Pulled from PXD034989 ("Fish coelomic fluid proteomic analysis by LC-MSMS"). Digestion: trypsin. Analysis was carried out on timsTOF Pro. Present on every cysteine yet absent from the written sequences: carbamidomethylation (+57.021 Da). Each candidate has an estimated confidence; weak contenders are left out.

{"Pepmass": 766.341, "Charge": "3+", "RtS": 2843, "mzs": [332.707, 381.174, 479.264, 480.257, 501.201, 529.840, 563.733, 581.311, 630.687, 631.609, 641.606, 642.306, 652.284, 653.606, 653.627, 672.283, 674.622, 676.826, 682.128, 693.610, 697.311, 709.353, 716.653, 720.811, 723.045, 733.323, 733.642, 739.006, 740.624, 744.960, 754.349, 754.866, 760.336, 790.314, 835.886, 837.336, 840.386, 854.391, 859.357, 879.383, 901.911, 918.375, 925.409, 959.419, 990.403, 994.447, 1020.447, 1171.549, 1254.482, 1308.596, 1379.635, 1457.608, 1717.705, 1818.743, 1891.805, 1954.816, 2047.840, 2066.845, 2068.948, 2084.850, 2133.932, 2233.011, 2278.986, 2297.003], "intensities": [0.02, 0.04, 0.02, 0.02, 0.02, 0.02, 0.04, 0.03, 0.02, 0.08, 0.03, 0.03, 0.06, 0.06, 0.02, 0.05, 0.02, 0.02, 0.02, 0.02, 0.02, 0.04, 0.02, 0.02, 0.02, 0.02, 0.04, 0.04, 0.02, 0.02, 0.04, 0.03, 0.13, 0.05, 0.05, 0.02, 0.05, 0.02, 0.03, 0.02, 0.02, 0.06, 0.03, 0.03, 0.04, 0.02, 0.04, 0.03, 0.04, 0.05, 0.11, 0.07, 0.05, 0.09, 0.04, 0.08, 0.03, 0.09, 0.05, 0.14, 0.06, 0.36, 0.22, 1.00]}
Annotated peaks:
381.174,y3 +SM[Oxidation]K
790.314,y6 +YMD
918.375,y7 +Q
563.733,y9²⁺ +HA
1457.608,y12 +PSF
1717.705,y14 +EM
859.357,y14²⁺
1818.743,y15 +T
2084.850,y17 +EH
479.264,b4
709.353,b6 +TE
840.386,b7 +M
1171.549,b10 +PSF
1308.596,b11 +H
1379.635,b12 +A
754.349,b13²⁺ +Q
835.886,b14²⁺ +Y
925.409,y8-CH4SO
672.283,y11-NH3²⁺
720.811,y12-NH3²⁺
1891.805,y16-CH4SO
2066.845,y17-H2O
2133.932,y18-CH4SO
760.336,parent-H2O³⁺
2297.003,parent
Top candidate: VLEHTEMPSFHAQYMDSM[Oxidation]K [80%]; or VLEHTEMPSFHAQYM[Oxidation]DSMK [20%]
Observed mass: 2296.001 Da